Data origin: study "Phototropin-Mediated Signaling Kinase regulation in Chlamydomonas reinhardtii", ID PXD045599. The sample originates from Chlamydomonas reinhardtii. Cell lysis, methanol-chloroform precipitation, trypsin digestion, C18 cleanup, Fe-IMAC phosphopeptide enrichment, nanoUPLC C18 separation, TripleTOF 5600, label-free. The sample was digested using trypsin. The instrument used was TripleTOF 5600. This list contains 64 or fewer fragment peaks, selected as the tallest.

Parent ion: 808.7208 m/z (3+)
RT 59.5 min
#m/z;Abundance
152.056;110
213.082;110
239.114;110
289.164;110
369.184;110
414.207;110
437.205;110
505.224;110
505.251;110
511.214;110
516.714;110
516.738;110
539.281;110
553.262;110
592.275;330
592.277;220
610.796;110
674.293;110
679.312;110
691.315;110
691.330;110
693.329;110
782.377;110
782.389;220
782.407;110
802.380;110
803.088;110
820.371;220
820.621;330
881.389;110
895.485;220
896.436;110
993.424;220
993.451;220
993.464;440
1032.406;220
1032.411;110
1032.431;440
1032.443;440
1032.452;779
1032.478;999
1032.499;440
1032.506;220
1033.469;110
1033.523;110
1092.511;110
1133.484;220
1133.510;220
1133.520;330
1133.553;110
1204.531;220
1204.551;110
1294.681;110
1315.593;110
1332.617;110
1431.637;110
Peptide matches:
1) NNKGS(ph)VEAIVQATPDEVSSENR, 99%
Error: +18.1 ppm
Cleavages seen: 10 of 21
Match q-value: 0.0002
Taxon: Chlamydomonas reinhardtii
Measured neutral mass: 2423.141 Da
Residues whose order the peaks leave open: N1-G4, S5-I9, P14-D15, S18-E20, N21-R22
Peak assignments:
289.164  y2
414.207  b4
516.738  y9++
592.275  y5
610.796  b11++
691.330  y6
782.377  b8-H3PO4
802.380  y7-H2O
820.371  y7
895.485  b9-H3PO4
993.451  b9
1032.452  y9
1092.511  b10
1133.510  y10
1204.551  y11
1294.681  b13-H3PO4
1315.593  y12-NH3
1332.617  y12